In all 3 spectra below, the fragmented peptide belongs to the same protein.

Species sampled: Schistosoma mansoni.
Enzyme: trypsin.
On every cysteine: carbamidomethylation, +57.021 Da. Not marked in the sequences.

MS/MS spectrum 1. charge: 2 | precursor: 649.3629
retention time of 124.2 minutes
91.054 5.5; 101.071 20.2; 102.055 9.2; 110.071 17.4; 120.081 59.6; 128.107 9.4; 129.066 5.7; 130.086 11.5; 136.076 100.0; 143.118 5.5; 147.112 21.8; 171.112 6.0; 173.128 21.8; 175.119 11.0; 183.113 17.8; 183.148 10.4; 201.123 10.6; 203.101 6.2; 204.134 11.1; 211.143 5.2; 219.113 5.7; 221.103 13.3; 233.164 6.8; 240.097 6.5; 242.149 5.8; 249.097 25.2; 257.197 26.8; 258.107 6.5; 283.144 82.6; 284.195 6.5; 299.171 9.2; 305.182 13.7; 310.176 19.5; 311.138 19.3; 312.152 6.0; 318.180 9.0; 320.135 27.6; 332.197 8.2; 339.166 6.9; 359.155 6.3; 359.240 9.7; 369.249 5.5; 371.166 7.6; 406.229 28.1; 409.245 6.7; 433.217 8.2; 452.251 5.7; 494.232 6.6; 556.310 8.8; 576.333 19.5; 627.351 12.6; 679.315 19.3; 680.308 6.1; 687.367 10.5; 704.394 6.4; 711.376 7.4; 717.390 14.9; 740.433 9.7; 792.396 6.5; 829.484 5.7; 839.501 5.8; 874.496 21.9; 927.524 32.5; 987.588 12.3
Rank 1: YFLGLQGITTGK, 99%
Identified fragments: imm. Q 101.071, imm. F 120.081, y1-NH3 130.086, imm. Y 136.076, internal LG-CO 143.118, y1 147.112, internal LG 171.112, internal TT 203.101, y2 204.134, internal LQ 242.149, a2 283.144, internal LGL 284.195, internal GLQ 299.171, y3 305.182, b2 311.138, internal FLG 318.180, y4 406.229, y8²⁺ 409.245, y6 576.333, y7-NH3 687.367, y7 704.394, y9 874.496, y10 987.588

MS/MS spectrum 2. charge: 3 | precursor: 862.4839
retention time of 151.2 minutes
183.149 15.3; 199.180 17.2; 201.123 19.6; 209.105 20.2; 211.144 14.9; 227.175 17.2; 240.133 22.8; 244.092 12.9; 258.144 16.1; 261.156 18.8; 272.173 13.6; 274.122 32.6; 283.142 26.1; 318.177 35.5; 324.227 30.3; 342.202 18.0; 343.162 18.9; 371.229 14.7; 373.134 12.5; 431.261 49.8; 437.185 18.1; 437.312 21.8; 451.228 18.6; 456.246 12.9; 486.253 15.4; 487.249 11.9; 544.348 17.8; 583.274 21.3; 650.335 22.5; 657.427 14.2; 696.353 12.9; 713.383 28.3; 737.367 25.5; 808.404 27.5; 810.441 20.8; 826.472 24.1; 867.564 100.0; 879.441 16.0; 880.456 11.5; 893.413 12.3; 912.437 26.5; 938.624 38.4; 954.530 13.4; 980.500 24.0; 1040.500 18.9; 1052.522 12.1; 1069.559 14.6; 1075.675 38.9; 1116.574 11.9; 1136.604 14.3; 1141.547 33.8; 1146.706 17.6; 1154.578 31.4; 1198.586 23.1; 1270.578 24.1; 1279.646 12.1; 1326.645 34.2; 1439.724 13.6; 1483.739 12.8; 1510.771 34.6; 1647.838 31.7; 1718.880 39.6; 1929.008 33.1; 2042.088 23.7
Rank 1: KELDNLLQDEQIAHAPILILGNK, 99%
Identified fragments: internal PI-CO 183.149, internal AH 209.105, internal PI 211.144, b2-H2O 240.133, internal QD 244.092, b2 258.144, y2 261.156, y3 318.177, internal PIL 324.227, internal LDN 343.162, b3 371.229, internal QDE 373.134, y4 431.261, internal PILI 437.312, internal LDNL 456.246, b4 486.253, y5 544.348, b5-NH3 583.274, y6 657.427, b6-NH3 696.353, b6 713.383, b7 826.472, y8 867.564, b8 954.530, b9-NH3 1052.522, b9 1069.559, y10 1075.675, y11 1146.706, b10 1198.586, b11 1326.645, b12 1439.724, b13 1510.771, b14 1647.838, b15 1718.880, b17 1929.008, b18 2042.088
Likely co-fragmented peptide: LLDIETQGFYAAMPR, charge 2, m/z 862.94; its peaks: b2 227.175, y2 272.173, b3 342.202, y8 912.437, y9 1040.500, y10 1141.547

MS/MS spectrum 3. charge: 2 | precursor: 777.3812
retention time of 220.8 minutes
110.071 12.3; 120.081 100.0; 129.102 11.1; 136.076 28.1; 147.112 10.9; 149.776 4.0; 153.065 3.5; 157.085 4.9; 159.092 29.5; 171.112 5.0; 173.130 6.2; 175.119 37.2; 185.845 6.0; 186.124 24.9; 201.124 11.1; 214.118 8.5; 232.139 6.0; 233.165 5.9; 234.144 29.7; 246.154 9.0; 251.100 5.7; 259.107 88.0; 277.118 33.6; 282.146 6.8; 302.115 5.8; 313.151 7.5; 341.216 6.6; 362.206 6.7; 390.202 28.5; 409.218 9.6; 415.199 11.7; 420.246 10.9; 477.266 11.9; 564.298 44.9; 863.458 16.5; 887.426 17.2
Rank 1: [Acetyl]-SFIWDWLSGSVSK, 99%
Identified fragments: imm. F 120.081, y1-H2O 129.102, y1 147.112, imm. W 159.092, internal LS-CO 173.130, internal LS 201.124, y2 234.144, b2-H2O 259.107, b2 277.118, internal WD 302.115, a3 362.206, b3 390.202, internal IWD 415.199, y4 420.246, y5 477.266, y6 564.298, y8 863.458

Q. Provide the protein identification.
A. small monomeric GTPase (G4V709).

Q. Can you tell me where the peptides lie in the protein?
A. SFIWDWLSGSVSK (2-14), KELDNLLQDEQIAHAPILILGNK (113-135), YFLGLQGITTGK (149-160).

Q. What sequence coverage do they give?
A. 48 of 199 residues; coverage 24%.